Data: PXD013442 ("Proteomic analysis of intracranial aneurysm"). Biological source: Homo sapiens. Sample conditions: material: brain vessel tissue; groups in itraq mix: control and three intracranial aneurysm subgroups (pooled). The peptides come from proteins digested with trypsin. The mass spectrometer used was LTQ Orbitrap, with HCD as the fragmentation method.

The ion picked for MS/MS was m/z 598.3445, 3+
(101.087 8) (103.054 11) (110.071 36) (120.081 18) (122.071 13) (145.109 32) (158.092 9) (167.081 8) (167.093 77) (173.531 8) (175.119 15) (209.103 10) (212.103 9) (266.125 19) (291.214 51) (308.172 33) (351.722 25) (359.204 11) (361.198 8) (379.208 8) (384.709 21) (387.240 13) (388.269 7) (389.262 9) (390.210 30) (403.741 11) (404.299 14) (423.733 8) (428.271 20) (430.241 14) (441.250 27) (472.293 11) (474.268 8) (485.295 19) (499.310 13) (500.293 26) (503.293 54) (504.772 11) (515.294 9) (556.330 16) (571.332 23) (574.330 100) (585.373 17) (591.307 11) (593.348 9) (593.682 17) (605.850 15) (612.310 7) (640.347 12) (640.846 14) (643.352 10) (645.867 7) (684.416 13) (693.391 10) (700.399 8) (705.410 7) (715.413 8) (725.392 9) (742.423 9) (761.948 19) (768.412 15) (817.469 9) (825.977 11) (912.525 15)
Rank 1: [iTRAQ4plex]-LNQALLDLH[Carbamidomethyl]ALGSAR, probable
Modifications: an iTRAQ 4-plex tag on the N-terminus and carbamidomethylation on H9; Monoisotopic mass: 1792.0077 Da; Precursor error: +2.2 ppm; Share of listed intensity explained: 38%; Cleavages seen: 9 of 14; Order not fixed by the main ion series: L1-Q3, L6-D7, G12-A14
Assigned peaks:
* 110.071 = Imm-H
* 145.109 = whole tag
* 158.092 = y1-NH3
* 175.119 = y1
* 379.208 = int LH[Carbamidomethyl]A
* 384.709 = y7++
* 390.210 = y4
* 441.250 = y8++
* 500.293 = b3
* 503.293 = y5
* 571.332 = b4
* 574.330 = y6
* 645.867 = b10++
* 684.416 = b5
* 768.412 = y7
* 912.525 = b7